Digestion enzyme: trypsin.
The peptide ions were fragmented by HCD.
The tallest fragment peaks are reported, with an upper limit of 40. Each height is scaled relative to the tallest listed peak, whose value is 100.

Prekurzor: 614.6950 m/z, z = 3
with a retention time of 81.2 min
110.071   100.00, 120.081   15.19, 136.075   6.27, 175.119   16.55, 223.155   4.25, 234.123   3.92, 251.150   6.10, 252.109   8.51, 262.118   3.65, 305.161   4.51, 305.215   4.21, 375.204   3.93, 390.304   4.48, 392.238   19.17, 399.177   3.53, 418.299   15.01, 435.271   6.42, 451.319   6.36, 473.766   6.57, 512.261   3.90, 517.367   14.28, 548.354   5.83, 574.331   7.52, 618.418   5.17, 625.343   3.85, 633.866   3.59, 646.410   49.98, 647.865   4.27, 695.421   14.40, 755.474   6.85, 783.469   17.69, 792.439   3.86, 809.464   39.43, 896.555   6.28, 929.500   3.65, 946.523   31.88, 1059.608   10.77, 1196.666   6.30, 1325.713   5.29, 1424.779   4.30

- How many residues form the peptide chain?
  Number of residues: 12.

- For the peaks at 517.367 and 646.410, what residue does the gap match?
  The residue matching the gap of 129.043 is glutamate (E), residue mass 129.043.

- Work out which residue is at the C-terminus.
  Residue: arginine (R).

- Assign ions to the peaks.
    110.071 immonium H
  120.081 immonium F
  175.119 y_1+
  223.155 int. HL-CO
  234.123 int. NF-CO
  251.150 int. HL
  252.109 int. HN
  262.118 int. NF
  305.161 y_2-NH3+
  305.215 intact tag
  375.204 int. NFI
  390.304 a_1+
  392.238 b_4++
  399.177 int. HNF
  418.299 b_1+
  435.271 y_3+
  473.766 y_7++
  512.261 int. LHNF
  517.367 b_2+
  548.354 y_4+
  574.331 b_7++
  618.418 a_3+
  646.410 b_3+
  647.865 b_8++
  695.421 y_5+
  755.474 a_4+
  783.469 b_4+
  792.439 y_6-NH3+
  809.464 y_6+
  896.555 b_5+
  929.500 y_7-NH3+
  946.523 y_7+
  1059.608 y_8+
  1196.666 y_9+
  1325.713 y_10+
  1424.779 y_11+

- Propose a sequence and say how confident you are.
  - [TMTpro]-LVEHLHNFILFR, probability 99%